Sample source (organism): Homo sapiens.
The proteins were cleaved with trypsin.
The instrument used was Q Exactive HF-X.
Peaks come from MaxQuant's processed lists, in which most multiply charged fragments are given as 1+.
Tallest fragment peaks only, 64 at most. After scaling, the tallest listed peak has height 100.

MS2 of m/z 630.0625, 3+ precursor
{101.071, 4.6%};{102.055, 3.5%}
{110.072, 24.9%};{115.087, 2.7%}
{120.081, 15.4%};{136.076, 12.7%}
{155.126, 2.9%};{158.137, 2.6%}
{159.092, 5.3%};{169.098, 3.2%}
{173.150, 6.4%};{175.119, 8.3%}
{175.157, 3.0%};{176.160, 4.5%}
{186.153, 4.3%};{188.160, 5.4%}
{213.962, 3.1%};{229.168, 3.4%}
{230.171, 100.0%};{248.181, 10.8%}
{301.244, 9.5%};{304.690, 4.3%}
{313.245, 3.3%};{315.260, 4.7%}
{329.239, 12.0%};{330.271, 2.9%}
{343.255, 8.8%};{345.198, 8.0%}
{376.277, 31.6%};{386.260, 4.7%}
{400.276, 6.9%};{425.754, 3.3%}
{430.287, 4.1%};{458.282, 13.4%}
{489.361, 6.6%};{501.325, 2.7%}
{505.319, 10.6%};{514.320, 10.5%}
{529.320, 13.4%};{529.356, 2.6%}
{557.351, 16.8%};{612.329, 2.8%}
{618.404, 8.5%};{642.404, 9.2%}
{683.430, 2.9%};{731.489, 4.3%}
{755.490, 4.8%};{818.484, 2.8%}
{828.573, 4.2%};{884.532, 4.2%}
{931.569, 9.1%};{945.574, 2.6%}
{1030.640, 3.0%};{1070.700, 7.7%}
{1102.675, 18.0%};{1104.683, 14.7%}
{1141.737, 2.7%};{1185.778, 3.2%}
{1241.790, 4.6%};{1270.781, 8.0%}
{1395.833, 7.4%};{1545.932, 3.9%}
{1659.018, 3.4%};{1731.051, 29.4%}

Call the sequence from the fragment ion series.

A precursor at m/z 630.0625 with charge 3+ means a neutral mass of 1887.166 Da.

Start at 19.018 (water plus a proton) and follow the y series from the C-terminus:
y1 376.277: +357.259 = K(+229.16)
y2 505.319: +129.042 = E
y3 618.404: +113.085 = L/I
y5 818.484: +200.080 = perhaps A + E (order unknown)
y ion 1545.932: +727.448 = residues left unassigned
Last y -> MH+ (whole peptide): 342.24 = L/I with the terminal +229.16

From a start of one proton (1.007), the b ions read from the N-terminal end:
b1 343.255: +342.248 = L/I with the terminal +229.16
b3 828.573: +485.318 = perhaps K(+229.16) + Q (order unknown)
b5 1070.700: +242.127 = perhaps E + L/I (order unknown)
b6 1141.737: +71.037 = A
b7 1270.781: +129.044 = E
What is left from the last b ion to MH+ less water: 599.38 = residues left unassigned

These singly charged ions give only part of the sequence: (+229.16)-L[485.318][242.127]AELEK(+229.16). L = Leu or Ile.

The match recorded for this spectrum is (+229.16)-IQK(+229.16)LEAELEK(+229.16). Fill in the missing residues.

- QK(+229.16): calculated 485.316, observed 485.318
- LE: calculated 242.127, observed 242.127
Total: 1887.165 Da calculated, 1887.166 Da from the precursor.

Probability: 99%
Fragment matches:
101.071  imm. Q
102.055  imm. E
230.171  intact tag
315.260  a1
343.255  b1
376.277  y1
505.319  y2
618.404  y3
683.430  b8-H2O^2
818.484  y5
828.573  b3
1070.700  b5
1141.737  b6
1270.781  b7
1545.932  y9